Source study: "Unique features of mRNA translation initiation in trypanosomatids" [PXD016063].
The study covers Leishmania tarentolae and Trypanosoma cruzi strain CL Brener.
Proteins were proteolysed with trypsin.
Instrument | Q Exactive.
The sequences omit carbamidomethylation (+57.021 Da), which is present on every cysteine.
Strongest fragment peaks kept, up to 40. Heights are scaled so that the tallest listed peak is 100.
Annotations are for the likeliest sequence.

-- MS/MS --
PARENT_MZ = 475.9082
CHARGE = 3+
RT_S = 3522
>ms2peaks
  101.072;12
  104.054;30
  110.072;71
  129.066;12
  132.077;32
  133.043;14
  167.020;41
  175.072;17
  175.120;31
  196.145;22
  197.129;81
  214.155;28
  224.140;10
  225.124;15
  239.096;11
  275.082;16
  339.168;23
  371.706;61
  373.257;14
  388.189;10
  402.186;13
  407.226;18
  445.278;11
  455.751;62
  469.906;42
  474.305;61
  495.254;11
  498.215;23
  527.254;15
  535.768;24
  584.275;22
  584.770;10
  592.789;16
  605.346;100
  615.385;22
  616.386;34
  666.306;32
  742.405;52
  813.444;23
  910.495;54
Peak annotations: 175.12 is y1 | 373.26 is y3 | 474.31 is y4 | 605.35 is y5 | 742.41 is y6 | 371.71 is y6²⁺ | 813.44 is y7 | 407.23 is y7²⁺ | 910.50 is y8 | 455.75 is y8²⁺ | 535.77 is y9²⁺ | 592.79 is y10²⁺ | 527.25 is y9-NH3²⁺ | 584.28 is y10-NH3²⁺ | 224.14 is b2-H2O | 225.12 is b2-NH3 | 339.17 is b3-NH3 | 498.22 is b4-H2O | 666.31 is b6-H2O | 402.19 is b7-H2O²⁺ | 101.07 is a1 | 214.16 is a2 | 469.91 is p-H2O³⁺ | 275.08 is internal-NC | 104.05 is Imm-M | 110.07 is Imm-H | 133.04 is Imm-C(cam)
Shortlist:
* QLNCPAHMTVVR (0.99)
Modifications: only the fixed ones
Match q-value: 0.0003
Organism: Trypanosoma cruzi
Neutral mass: 1424.703 Da
Order not fixed by the main ion series: Q1-L2